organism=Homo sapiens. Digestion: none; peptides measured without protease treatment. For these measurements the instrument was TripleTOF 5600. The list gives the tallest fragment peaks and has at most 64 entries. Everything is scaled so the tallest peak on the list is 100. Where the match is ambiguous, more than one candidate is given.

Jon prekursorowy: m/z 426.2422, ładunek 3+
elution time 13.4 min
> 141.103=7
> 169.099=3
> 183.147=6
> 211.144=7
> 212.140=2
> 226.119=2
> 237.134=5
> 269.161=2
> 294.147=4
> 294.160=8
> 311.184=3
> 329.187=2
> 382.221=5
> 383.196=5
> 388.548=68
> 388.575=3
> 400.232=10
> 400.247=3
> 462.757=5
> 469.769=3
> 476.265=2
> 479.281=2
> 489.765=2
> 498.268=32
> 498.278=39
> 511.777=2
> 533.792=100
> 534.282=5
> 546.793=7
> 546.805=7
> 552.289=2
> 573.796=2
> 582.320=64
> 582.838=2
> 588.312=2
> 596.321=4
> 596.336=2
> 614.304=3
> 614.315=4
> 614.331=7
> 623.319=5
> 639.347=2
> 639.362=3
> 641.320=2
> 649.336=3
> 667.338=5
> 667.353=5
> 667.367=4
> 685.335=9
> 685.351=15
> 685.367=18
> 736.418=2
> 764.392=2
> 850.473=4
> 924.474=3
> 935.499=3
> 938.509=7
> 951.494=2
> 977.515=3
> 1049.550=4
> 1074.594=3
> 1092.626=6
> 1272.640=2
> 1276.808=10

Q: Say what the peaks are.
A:
  400.232 y4
  588.312 y6 +ST
  685.367 y7 +P
  938.509 y9 +PR
  469.769 y9++
  498.268 y10++ +G
  533.792 y11++ +A
  582.320 y12++ +P
  388.548 y12+++
  211.144 b2 +LP
  382.221 y4-H2O
  667.353 y7-H2O
  977.515 y10-H2O
  489.765 y10-NH3++
  1049.550 y11-NH3
  573.796 y12-NH3++
  183.147 a2
  141.103 int. PA-CO
  169.099 int. PA
  226.119 int. PAG
  311.184 int. GPR
  383.196 int. PSTP
  479.281 int. PAGPR
  596.321 int. PSTPGR

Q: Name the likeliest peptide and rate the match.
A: LPAGPRPSTPGRA - firm, 99%